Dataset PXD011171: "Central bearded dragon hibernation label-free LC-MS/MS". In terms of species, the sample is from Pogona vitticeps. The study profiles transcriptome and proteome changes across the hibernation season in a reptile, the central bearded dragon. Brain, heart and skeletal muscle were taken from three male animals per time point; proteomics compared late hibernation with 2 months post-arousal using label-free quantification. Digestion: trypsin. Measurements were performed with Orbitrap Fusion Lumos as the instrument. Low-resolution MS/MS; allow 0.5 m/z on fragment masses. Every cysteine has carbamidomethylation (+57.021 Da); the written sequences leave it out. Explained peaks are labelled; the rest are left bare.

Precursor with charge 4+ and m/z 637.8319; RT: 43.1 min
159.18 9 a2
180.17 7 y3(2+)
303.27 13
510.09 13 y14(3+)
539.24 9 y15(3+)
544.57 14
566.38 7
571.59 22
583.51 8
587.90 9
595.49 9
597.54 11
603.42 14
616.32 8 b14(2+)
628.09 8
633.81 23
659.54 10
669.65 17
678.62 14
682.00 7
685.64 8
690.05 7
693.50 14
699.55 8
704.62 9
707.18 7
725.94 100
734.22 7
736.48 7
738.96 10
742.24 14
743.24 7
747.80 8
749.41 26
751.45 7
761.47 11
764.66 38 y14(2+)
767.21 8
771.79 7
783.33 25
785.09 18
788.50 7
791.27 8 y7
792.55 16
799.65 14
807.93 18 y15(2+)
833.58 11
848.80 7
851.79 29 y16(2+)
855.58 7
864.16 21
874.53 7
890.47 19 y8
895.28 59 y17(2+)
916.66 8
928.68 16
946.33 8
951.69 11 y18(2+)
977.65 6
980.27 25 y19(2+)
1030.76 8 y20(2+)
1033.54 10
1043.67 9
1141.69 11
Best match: SVSGASTGLSSSPLSSPRVTPHPSPR
Match confidence: 99%
Close rivals: none found
Modified residues: none
Monoisotopic mass: 2547.3041 Da
Explained intensity: 28%
Protein: Serine/threonine-protein kinase BRSK1 (BRSK1, A0A6J0TJ53)
Residues: 421-446
Order not fixed by the main ion series: S1-S6, P13-L14, S15-R18, T20-P23, S24-R26